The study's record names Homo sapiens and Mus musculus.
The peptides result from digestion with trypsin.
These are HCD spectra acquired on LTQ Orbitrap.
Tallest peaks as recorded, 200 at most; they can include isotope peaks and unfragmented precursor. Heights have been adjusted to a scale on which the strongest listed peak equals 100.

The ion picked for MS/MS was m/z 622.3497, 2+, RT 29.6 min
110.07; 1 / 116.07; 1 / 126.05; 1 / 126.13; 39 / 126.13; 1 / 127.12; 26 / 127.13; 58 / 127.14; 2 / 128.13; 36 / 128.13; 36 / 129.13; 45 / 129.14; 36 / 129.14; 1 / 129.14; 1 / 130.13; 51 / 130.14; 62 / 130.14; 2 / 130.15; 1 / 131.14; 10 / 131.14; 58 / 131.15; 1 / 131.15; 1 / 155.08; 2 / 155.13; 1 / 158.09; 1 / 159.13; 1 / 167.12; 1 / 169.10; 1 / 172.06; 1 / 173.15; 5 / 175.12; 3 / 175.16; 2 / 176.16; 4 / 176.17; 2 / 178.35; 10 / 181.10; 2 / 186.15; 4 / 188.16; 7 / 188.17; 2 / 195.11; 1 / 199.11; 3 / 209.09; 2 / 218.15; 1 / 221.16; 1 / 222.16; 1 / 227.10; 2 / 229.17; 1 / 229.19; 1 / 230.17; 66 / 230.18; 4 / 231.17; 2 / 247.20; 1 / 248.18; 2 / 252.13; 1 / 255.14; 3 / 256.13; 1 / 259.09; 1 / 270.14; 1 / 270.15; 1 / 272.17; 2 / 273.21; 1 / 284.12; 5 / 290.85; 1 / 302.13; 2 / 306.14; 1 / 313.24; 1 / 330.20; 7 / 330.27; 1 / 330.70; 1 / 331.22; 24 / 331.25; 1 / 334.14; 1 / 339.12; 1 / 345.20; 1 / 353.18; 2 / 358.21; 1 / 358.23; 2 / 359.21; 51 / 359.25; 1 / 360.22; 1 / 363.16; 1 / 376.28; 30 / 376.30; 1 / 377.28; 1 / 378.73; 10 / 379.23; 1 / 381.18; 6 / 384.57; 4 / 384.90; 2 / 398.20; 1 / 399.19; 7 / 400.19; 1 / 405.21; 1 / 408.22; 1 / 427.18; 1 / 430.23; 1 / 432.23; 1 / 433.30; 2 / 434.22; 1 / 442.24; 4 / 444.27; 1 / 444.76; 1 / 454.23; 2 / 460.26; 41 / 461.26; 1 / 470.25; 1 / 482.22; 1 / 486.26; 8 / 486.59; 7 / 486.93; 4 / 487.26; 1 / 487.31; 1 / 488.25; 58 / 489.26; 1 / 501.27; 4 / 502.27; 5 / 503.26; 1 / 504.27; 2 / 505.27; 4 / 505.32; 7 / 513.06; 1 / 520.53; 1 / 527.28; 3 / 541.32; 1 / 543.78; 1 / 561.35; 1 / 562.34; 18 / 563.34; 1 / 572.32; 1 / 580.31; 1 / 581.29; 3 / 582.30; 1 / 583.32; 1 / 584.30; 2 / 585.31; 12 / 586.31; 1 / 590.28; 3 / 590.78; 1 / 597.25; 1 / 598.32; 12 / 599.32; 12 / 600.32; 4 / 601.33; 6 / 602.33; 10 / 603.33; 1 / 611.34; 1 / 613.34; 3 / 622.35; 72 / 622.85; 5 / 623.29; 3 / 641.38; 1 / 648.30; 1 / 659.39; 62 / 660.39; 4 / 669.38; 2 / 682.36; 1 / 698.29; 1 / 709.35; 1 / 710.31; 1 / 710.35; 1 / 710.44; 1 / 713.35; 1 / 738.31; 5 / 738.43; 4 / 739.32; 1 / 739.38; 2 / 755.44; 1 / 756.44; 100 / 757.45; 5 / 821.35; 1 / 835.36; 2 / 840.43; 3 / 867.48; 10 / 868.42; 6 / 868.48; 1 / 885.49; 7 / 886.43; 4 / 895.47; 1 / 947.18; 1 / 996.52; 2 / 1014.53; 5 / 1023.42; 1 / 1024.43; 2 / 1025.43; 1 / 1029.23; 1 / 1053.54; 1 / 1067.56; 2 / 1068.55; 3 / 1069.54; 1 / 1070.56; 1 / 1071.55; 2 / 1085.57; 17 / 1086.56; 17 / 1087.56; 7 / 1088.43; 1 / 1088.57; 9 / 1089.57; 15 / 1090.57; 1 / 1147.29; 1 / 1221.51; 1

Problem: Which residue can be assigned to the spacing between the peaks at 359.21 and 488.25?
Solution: The gap amounts to 129.04; the matching residue is glutamate (E) at residue mass 129.04.

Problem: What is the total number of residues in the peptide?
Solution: Number of residues: 7.

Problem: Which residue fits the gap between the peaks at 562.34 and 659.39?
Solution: Here the gap is 97.05, a match for proline (P) with its residue mass of 97.05.

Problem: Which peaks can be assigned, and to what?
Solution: y_5 = 756.44; prec^2 = 622.35; whole tag = 230.17; y_4 = 659.39; reporter = 130.14; reporter = 127.13; b_2 = 488.25; reporter = 131.14; b_1 = 359.21; reporter = 130.13; reporter = 129.13; a_2 = 460.26; reporter = 126.13; reporter = 128.13; reporter = 128.13; reporter = 129.14; y_1 = 376.28; reporter = 127.12; a_1 = 331.22; y_3 = 562.34; b_3 = 585.31; y_6-H2O = 867.48; reporter = 131.14; y_5^2 = 378.73; y_4^2 = 330.20; y_2 = 505.32; y_6 = 885.49; internal EPPG = 381.18; b_6 = 868.42; prec^2 isotope = 622.85; y_5 isotope = 757.45; internal PGE = 284.12; y_5-H2O = 738.43; y_4 isotope = 660.39; prec-H2O^2 = 613.34; internal EP-CO = 199.11; a_6 = 840.43; b_5 = 739.38; internal EP-H2O = 209.09; internal EP = 227.10; whole tag isotope = 231.17; reporter = 130.14; internal PG = 155.08; reporter = 127.14; y_1 isotope = 377.28; b_1 isotope = 360.22; b_2 isotope = 489.26; reporter = 130.15; y_2-H2O = 487.31; reporter = 131.15; y_4-H2O = 641.38; a_2 isotope = 461.26; b_4 = 682.36; internal PP = 195.11; reporter = 131.15; y_3 isotope = 563.34; y_6-H2O isotope = 868.48; reporter = 129.14; b_3 isotope = 586.31; reporter = 126.13; y_5^2 isotope = 379.23; internal PPG = 252.13; b_2-H2O = 470.25; internal PP-CO = 167.12; reporter = 129.14; y_1-NH3 = 359.25; y_4^2 isotope = 330.70

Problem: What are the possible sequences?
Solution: [TMT6plex]-EEPPGEK[TMT6plex]
Match confidence: almost certain, 99%